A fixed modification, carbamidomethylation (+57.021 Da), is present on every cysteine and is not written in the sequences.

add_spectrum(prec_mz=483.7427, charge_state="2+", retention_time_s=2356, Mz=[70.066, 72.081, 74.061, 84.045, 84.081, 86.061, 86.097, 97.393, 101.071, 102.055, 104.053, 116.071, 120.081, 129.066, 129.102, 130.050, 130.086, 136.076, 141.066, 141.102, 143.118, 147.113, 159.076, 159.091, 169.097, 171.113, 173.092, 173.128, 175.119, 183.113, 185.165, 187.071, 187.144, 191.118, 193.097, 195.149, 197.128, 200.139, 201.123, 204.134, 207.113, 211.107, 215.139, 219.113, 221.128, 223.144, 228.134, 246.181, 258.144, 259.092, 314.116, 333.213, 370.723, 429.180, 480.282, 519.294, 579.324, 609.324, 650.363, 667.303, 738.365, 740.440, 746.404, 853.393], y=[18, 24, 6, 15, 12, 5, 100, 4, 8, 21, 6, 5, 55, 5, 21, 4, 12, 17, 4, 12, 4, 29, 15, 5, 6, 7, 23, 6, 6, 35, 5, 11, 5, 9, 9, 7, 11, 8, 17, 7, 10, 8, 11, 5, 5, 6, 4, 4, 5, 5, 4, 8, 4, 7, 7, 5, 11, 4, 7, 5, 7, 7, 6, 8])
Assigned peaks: 147.113 y1 | 246.181 y2 | 333.213 y3 | 480.282 y4 | 609.324 y5 | 738.365 y6 | 129.102 y1-H2O | 130.086 y1-NH3 | 211.107 b2-H2O | 102.055 a1 | 201.123 a2 | 72.081 imm. V | 84.045 imm. E-H2O | 84.081 imm. K-NH3 | 120.081 imm. F
Likeliest peptide: EVEEFSVK - 99%
PTMs: none; Chemical formula: C43H67N9O16; Calculated mass: 965.4706 Da; Precursor error: +0.3 ppm; Neutral mass: 965.471 Da

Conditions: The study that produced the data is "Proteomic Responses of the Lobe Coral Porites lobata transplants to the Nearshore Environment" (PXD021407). Species sampled: Porites lobata. Recorded for this sample: material: coral fragment; extract: host S9 post-mitochondrial protein fraction, tryptic digest. The enzyme used for digestion was trypsin. Acquisition: HCD on Q Exactive.